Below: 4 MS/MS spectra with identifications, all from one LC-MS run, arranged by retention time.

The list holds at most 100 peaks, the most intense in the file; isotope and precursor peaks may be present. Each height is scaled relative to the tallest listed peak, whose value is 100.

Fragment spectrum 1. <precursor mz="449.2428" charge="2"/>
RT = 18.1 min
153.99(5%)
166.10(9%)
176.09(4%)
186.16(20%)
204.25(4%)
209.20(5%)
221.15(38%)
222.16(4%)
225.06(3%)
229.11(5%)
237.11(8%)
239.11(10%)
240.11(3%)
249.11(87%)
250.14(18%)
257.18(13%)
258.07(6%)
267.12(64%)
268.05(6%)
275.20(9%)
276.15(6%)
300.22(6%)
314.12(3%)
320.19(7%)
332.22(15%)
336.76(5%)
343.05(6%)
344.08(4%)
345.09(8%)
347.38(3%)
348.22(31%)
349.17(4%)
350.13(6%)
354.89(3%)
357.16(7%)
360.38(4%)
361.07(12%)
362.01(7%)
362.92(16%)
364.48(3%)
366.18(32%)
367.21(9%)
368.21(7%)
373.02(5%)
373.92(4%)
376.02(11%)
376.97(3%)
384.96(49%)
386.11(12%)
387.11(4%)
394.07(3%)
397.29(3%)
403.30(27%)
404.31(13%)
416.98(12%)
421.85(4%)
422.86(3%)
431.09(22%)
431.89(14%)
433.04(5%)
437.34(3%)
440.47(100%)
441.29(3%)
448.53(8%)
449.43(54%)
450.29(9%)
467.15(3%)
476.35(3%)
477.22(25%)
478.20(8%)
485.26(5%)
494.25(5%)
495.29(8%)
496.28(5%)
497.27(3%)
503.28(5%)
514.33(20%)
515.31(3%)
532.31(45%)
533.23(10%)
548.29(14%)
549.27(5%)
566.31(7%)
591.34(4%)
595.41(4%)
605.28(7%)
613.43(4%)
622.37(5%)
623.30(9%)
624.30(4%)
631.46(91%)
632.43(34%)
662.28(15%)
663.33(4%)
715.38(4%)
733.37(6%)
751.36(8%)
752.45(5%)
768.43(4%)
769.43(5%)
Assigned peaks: 440.47 = precursor-H2O++, 631.46 = y6, 249.11 = b2-H2O, 267.12 = b2, 384.96 = y7++, 532.31 = y5, 632.43 = y6 isotope, 366.18 = b3, 348.22 = b3-H2O, 403.30 = y4, 477.22 = b4-H2O, 514.33 = y5-H2O, 332.22 = y3, 548.29 = b5-H2O, 257.18 = y2-H2O, 533.23 = y5 isotope, 239.11 = a2, 623.30 = b6, 275.20 = y2, 367.21 = b3 isotope, 478.20 = b4-H2O isotope, 495.29 = b4, 751.36 = b7, 566.31 = b5, 605.28 = b6-H2O, 733.37 = b7-H2O, 549.27 = b5-H2O isotope, 752.45 = b7 isotope, 624.30 = b6 isotope, 768.43 = y7
Best hit: EHVEAGKK [secure, 99%]
Chemical formula: C38H64N12O13
Calculated monoisotopic mass: 896.4716 Da
Error: -0.6 ppm
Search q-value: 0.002

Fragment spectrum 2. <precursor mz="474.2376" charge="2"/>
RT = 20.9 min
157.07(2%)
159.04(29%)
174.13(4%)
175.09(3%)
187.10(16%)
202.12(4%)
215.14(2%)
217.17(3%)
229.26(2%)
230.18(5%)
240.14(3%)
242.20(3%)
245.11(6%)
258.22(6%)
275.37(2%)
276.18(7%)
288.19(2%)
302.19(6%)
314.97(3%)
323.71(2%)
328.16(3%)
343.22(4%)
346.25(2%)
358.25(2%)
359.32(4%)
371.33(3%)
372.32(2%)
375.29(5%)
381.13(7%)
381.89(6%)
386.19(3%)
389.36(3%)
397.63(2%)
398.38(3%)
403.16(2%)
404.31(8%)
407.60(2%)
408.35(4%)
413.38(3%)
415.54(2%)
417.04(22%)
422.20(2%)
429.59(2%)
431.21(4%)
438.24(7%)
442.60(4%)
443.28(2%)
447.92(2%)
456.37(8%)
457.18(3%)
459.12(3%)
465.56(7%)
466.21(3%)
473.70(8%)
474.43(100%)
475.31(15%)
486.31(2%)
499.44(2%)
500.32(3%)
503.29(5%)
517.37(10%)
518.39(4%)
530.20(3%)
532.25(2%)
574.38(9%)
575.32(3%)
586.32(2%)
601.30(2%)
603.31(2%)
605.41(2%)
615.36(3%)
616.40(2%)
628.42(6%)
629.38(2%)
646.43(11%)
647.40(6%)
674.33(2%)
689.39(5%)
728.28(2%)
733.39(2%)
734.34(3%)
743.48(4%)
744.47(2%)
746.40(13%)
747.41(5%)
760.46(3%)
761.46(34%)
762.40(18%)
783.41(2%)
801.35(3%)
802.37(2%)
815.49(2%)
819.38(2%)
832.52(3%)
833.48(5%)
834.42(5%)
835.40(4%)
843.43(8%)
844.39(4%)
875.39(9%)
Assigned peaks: 761.46 = y6, 159.04 = a2, 417.04 = y7++, 762.40 = y6 isotope, 187.10 = b2, 646.43 = y5, 517.37 = y4, 404.31 = y3, 465.56 = precursor-H2O++, 276.18 = y2, 628.42 = y5-H2O, 302.19 = b3, 258.22 = y2-H2O, 647.40 = y5 isotope, 518.39 = y4 isotope, 431.21 = b4, 743.48 = y6-H2O, 500.32 = y4-NH3, 832.52 = y7, 801.35 = b7, 323.71 = y5++, 815.49 = y7-NH3, 403.16 = a4, 499.44 = y4-H2O, 783.41 = b7-H2O
Best hit: DAN(deam)ELKEK [secure, 99%]
Chemical formula: C39H66N10O17
Calculated monoisotopic mass: 946.4607 Da
Error: -0.1 ppm
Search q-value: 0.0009

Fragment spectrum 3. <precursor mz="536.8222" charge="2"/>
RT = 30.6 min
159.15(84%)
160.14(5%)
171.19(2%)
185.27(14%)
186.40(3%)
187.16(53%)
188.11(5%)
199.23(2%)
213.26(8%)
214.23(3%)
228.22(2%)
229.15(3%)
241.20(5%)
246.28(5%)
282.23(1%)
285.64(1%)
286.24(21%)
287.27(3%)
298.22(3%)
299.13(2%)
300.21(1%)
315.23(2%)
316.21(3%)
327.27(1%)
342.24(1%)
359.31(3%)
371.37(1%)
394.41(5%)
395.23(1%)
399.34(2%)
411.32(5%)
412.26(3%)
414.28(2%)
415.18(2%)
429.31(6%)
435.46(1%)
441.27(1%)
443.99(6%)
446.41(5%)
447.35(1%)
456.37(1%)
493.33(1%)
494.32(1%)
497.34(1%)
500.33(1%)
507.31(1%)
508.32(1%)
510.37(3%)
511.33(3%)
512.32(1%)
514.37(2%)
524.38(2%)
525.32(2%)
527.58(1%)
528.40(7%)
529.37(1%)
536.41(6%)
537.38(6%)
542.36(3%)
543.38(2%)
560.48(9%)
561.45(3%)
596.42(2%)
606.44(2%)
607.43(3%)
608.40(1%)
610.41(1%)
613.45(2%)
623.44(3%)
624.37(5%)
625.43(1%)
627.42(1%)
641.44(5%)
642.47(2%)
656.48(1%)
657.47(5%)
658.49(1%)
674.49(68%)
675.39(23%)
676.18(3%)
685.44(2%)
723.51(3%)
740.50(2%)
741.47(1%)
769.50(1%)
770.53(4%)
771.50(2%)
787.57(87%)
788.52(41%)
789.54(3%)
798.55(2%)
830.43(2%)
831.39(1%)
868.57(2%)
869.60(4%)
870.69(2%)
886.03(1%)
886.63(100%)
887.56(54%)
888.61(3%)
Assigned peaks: 886.63 = y8, 787.57 = y7, 159.15 = a2, 674.49 = y6, 887.56 = y8 isotope, 187.16 = b2, 788.52 = y7 isotope, 675.39 = y6 isotope, 286.24 = b3, 560.48 = y5, 446.41 = y4, 657.47 = y6-NH3, 246.28 = y2, 770.53 = y7-NH3, 869.60 = y8-NH3, 359.31 = y3, 542.36 = y5-H2O, 561.45 = y5 isotope, 870.69 = y8-NH3 isotope, 771.50 = y7-NH3 isotope, 447.35 = y4 isotope, 658.49 = y6-NH3 isotope
Best hit: SVVLNNSLVK [secure, 99%]
Chemical formula: C47H85N13O15
Calculated monoisotopic mass: 1071.6288 Da
Error: +1.0 ppm
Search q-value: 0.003

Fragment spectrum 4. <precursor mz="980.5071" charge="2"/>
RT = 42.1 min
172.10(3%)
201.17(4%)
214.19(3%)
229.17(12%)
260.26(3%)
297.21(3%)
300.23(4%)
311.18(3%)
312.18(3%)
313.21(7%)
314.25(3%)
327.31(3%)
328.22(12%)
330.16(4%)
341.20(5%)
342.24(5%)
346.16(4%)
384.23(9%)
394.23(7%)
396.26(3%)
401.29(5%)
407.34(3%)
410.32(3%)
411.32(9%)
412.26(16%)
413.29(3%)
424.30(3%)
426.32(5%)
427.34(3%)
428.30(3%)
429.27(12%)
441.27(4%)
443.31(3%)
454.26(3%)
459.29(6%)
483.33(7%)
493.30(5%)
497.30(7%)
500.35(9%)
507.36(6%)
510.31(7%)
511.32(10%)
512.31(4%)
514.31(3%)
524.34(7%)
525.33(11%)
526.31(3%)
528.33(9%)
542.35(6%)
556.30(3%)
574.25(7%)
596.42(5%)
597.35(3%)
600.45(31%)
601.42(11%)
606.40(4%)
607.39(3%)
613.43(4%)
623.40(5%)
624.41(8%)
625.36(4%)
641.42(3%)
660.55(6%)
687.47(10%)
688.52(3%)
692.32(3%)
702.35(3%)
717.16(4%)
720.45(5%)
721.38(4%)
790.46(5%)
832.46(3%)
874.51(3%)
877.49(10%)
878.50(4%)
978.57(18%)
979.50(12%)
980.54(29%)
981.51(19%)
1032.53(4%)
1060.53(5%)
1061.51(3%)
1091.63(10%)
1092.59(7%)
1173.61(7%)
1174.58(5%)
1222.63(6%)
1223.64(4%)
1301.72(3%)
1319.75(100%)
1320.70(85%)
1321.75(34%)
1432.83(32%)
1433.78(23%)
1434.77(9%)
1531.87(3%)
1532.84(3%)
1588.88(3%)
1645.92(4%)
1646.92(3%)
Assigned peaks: 1319.75 = y12, 1320.70 = y12 isotope, 1432.83 = y13, 600.45 = y5, 1433.78 = y13 isotope, 412.26 = b5-NH3, 429.27 = b5, 601.42 = y5 isotope, 1091.63 = y10, 511.32 = b6-NH3, 877.49 = y8, 687.47 = y6, 528.33 = b6, 500.35 = a6, 411.32 = b5-H2O, 624.41 = b7-NH3, 510.31 = b6-H2O, 1092.59 = y10 isotope, 660.55 = y12++, 1222.63 = y11, 790.46 = y7, 720.45 = b8-H2O, 401.29 = a5, 623.40 = b7-H2O, 201.17 = b2, 878.50 = y8 isotope, 1223.64 = y11 isotope, 625.36 = b7-NH3 isotope, 1645.92 = y16, 613.43 = a7, 512.31 = b6-NH3 isotope, 641.42 = b7, 413.29 = b5-NH3 isotope, 1301.72 = y12-H2O, 1531.87 = y14, 260.26 = y2, 297.21 = b3-H2O, 1646.92 = y16 isotope, 1532.84 = y14 isotope, 688.52 = y6 isotope, 1588.88 = y15
Best hit: VTNGGVLPMITSCSPGWIK [secure, 99%]
Chemical formula: C87H142N22O25S2
Calculated monoisotopic mass: 1958.9958 Da
Error: +2.0 ppm
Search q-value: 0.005

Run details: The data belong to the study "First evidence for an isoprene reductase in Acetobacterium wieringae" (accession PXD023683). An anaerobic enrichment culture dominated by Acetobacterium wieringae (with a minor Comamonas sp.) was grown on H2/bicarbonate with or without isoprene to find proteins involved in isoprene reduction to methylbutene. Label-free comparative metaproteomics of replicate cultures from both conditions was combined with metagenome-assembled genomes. Sample details: organism: enrichment culture (Acetobacterium wieringae and Comamonas sp.); material: cells; medium: H2/bicarbonate minimal medium; treatment: isoprene; time: 10 days. Cleavage enzyme: trypsin. The mass spectrometer used was Orbitrap Fusion Lumos, with HCD as the fragmentation method. Fragment tolerance: 0.5 m/z.